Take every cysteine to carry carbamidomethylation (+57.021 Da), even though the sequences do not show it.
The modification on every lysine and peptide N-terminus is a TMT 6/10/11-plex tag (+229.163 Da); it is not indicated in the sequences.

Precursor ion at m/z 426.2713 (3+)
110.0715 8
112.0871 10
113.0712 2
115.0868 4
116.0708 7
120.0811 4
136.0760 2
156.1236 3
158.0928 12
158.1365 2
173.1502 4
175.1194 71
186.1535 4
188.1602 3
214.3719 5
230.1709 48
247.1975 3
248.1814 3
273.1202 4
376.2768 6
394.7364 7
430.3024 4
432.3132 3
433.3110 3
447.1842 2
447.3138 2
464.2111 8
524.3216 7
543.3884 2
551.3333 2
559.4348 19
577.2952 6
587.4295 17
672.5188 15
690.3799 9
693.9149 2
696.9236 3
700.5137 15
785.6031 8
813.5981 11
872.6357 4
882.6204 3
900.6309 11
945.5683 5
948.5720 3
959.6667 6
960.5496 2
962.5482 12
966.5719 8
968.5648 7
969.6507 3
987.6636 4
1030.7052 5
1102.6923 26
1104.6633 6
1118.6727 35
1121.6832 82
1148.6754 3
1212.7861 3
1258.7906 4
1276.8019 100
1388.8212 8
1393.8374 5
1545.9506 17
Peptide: KIISSDR
Confidence in the match: high
Lower-ranked matches: KLLSSDR, very low
Theoretical neutral mass: 1275.7916 Da
Precursor mass error: +0.3 ppm
Matched intensity: 58%
Bond coverage: 6 of 6
Precursor neutral mass: 1275.792 Da
Residues whose order the peaks leave open: none
Ion assignments for the first candidate:
- imm. R-NH3, 112.0871
- y1-NH3, 158.0928
- y1, 175.1194
- tag ion, 230.1709
- y2-NH3, 273.1202
- y4-NH3, 447.1842
- y4, 464.2111
- a1, 559.4348
- y5, 577.2952
- b1, 587.4295
- a2, 672.5188
- y6, 690.3799
- b2, 700.5137
- a3, 785.6031
- b3, 813.5981
- a4, 872.6357
- b4-H2O, 882.6204
- b4, 900.6309
- a5, 959.6667
- b5-H2O, 969.6507
- b5, 987.6636
- b6, 1102.6923
- parent, 1276.8019

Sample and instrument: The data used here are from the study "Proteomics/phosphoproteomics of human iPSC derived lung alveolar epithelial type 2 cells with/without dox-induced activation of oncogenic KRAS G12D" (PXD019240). The sample was taken from Homo sapiens. Experimental condition: strain: iPSC line with NKX2-1 GFP and SFTPC tdTomato reporters; material: iPSC-derived alveolar epithelial type 2 cells; genotype: doxycycline-inducible KRAS G12D in AAVS1; extract: whole proteome; tmt mix: doxycycline vs vehicle. Digestion: trypsin. Acquisition was done on Q Exactive HF-X. Processing: isotope clusters collapsed and converted to charge 1; other peaks left as measured.